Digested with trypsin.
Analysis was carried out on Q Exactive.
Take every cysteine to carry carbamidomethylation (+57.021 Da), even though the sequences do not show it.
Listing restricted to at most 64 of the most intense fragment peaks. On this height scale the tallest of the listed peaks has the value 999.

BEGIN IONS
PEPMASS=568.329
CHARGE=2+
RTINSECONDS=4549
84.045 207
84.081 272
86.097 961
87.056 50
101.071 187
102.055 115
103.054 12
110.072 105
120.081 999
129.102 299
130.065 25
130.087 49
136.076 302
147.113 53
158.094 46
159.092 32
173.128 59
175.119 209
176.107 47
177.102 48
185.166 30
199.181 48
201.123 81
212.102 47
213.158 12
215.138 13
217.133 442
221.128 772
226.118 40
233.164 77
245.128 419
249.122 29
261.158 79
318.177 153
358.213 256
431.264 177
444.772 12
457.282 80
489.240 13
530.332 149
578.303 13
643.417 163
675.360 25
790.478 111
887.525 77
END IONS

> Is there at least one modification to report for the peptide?
The answer is no.

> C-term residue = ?
K = lysine.

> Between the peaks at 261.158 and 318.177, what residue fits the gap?
Spacing 57.019 -> glycine (G), residue mass 57.021.

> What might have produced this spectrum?
TFPFIVLGNK
Estimated confidence: near certain, 99%

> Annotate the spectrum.
y1 (147.113), y2 (261.158), y3 (318.177), y4 (431.264), y5 (530.332), y6 (643.417), y7 (790.478), y8 (887.525), b2 (249.122), y1-18 (129.102), y1-17 (130.087), a2 (221.128), int(IV-28) (185.166), int(IV) (213.158), int(FP-28) (217.133), int(FP) (245.128), int(PFI) (358.213), int(PFIV) (457.282), Imm-K-17 (84.081), Imm-L/I (86.097), Imm-N (87.056), Imm-F (120.081)

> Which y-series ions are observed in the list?
y1, y2, y3, y4, y5, y6, y7 and y8.

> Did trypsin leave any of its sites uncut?
Zero missed sites.

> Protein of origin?
Ras-related protein RABG3a (RABG3A, Q948K8), residues 117 to 126 (not unique: other genes encoding it, 1).

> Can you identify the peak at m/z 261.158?
The peak at m/z 261.158 is assigned to y2, which represents the last 2 residues (NK), charge 1+.